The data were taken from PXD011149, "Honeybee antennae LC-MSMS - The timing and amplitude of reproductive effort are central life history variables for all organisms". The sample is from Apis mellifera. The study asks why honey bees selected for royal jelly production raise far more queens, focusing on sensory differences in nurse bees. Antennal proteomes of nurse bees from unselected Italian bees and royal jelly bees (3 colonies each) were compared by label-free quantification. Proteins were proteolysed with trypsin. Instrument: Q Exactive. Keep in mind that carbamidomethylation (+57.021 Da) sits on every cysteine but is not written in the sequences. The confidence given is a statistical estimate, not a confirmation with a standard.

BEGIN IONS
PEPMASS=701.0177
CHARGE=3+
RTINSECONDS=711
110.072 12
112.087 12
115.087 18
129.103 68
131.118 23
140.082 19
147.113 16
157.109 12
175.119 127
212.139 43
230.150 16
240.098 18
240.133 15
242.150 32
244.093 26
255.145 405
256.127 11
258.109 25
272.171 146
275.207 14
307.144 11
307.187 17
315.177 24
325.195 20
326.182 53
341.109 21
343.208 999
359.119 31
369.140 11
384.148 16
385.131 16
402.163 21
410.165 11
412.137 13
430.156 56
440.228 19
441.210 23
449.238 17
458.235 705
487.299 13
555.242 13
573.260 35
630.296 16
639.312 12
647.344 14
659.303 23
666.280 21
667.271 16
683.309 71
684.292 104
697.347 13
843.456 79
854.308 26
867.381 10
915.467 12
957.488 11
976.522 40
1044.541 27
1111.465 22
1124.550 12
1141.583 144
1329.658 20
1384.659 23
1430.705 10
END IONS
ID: IQEQATTSTPSNPVQEDKK (90%)
Theoretical neutral mass: 2100.0335 Da
Precursor error: -1.1 ppm
Matched intensity: 11%
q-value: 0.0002
Protein: Solute carrier family 2, facilitated glucose transporter member 1 isoform X1 (409424, A0A7M7GKF1)
Residues: 93-111
Marked peaks:
mz,ion
129.103,y1-H2O
147.113,y1
242.150,b2
275.207,y2
647.344,y5
843.456,y7
957.488,y8
1044.541,y9
1124.550,y10-NH3
1141.583,y10
1329.658,y12
1430.705,y13